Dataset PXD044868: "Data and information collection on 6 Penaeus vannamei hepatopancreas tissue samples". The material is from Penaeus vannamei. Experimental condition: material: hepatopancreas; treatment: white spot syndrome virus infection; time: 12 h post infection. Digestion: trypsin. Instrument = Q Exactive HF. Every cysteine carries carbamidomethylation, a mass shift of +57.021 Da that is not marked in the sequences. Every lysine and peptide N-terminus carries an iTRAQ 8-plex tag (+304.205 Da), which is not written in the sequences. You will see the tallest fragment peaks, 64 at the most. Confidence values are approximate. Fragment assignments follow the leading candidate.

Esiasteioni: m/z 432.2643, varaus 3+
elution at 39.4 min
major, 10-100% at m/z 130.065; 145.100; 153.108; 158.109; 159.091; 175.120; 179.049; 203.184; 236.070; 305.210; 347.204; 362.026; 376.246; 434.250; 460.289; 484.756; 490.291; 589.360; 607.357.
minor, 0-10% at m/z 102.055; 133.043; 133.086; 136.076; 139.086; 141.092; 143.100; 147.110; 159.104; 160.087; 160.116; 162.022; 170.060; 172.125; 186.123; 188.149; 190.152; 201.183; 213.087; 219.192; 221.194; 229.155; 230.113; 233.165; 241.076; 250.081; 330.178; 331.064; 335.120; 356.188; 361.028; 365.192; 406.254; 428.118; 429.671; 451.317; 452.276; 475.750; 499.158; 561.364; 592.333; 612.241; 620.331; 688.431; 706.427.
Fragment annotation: y1 (175.12); y3-NH3 (330.18); y3 (347.20); b1 (376.25); y4 (460.29); b2 (490.29); a3 (561.36); b3 (589.36); y5 (607.36); b4 (688.43); y6 (706.43)
Peptide candidates:
  ANVVFITAR (firm)
Molecular formula: C52[13C]7H99N16[15N]O15 | Monoisotopic mass: 1293.7712 Da | Intensity explained: 26% | Cleavages seen: 7 of 8 | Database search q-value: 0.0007 | Source protein: Uncharacterized protein (C7M84_009146, A0A3R7M492) | Position in protein: 115-123 | Organism: Penaeus vannamei | Neutral mass: 1293.771 Da